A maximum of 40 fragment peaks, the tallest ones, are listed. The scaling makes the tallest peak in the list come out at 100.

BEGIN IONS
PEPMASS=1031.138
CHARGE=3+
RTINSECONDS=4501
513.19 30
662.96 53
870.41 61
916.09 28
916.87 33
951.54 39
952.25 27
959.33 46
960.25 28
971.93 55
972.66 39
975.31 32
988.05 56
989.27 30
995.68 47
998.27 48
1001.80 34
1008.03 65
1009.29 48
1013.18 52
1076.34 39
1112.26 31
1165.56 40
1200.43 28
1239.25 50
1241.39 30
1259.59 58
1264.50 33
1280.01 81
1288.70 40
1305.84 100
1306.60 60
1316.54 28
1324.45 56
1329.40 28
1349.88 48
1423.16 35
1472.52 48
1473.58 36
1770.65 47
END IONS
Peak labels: 870.41 is y7 | 1200.43 is y10 +GC(+57.02)I | 916.87 is y16++ | 952.25 is y17++ +A | 1259.59 is b11 | 1316.54 is b12 +G | 1349.88 is b24++ | 1423.16 is b25++ +F | 1241.39 is b22-NH3++ or b11-H2O | 1472.52 is y26++ or b26++
Proposed sequence: M(+15.99)KEEEVEALLAGQEDSN(+0.98)GC(+57.02)INYEAFVK selected as M+1
Estimated probability: 0.80
Precursor neutral mass: 3090.392 Da (M+1 peak)

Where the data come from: Digestion of the proteins employed trypsin. The method of fragmentation was CID. Fragment masses are of low resolution, good to about 0.5 m/z.